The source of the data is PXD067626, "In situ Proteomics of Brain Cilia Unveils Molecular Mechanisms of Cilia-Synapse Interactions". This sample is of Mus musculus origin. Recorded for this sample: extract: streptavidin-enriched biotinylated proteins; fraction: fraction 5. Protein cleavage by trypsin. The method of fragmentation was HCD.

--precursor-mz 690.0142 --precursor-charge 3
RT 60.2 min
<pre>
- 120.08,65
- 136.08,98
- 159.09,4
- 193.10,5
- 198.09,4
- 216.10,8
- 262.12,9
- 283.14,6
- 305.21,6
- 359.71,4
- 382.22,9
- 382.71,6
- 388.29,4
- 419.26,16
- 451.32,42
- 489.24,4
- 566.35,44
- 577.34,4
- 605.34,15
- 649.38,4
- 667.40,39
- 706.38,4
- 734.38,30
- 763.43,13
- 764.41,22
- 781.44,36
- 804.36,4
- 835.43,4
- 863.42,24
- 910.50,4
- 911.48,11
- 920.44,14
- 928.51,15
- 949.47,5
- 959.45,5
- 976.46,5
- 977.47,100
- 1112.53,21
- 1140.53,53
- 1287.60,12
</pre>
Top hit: (+304.21)-NWEEGGYFNTDK(+304.21)
Confidence: 99%
Alternative assignments: none found
Modified residues: a TMTpro tag on the N-terminus and a TMTpro tag on K12
Precursor error: +0.6 ppm
Bonds covered: 11 of 11
Organism: Mus musculus
Precursor neutral mass: 2067.021 Da
What each peak is: 451.32 y1 | 566.35 y2 | 667.40 y3 | 781.44 y4 | 928.51 y5 | 419.26 b1 | 605.34 b2 | 734.38 b3 | 863.42 b4 | 920.44 b5 | 977.47 b6 | 1140.53 b7 | 1287.60 b8 | 649.38 y3-H2O | 763.43 y4-H2O | 764.41 y4-NH3 | 382.22 y4-H2O++ | 382.71 y4-NH3++ | 910.50 y5-H2O | 911.48 y5-NH3 | 959.45 b6-H2O | 577.34 a2 | 706.38 a3 | 835.43 a4 | 949.47 a6 | 1112.53 a7 | 198.09 NT-H2O internal | 216.10 NT internal | 262.12 FN internal | 120.08 imm F | 136.08 imm Y | 159.09 imm W | 305.21 cleaved tag